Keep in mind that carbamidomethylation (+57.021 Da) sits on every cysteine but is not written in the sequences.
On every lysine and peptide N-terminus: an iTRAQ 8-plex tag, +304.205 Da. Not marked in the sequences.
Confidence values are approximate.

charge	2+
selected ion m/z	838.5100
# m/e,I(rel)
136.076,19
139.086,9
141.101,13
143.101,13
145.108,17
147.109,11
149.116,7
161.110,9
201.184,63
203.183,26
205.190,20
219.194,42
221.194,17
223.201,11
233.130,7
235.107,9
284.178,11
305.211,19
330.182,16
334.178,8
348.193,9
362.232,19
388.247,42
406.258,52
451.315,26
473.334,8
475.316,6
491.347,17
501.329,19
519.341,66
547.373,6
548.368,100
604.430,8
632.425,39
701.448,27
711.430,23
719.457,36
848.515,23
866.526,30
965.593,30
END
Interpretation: TLISFVYPK
Probability correct: 99%
Runners-up: none
Modifications: only the fixed ones
Error: -6.9 ppm
Share of listed intensity explained: 58%
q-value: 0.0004
Residues the ladder does not order: none
Peak labels: y1 = 451.315, y2 = 548.368, y3 = 711.430, b1 = 406.258, b2 = 519.341, b3 = 632.425, b4 = 719.457, b5 = 866.526, b6 = 965.593, b2-H2O = 501.329, b4-H2O = 701.448, b5-H2O = 848.515, a2 = 491.347, a3 = 604.430, SF internal = 235.107, Y immonium = 136.076, whole tag = 305.211

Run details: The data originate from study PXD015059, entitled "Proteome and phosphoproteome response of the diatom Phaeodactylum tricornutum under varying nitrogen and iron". Sample source (organism): Phaeodactylum tricornutum. Peptides were generated by digestion with trypsin. The peptides were measured on LTQ Orbitrap Velos.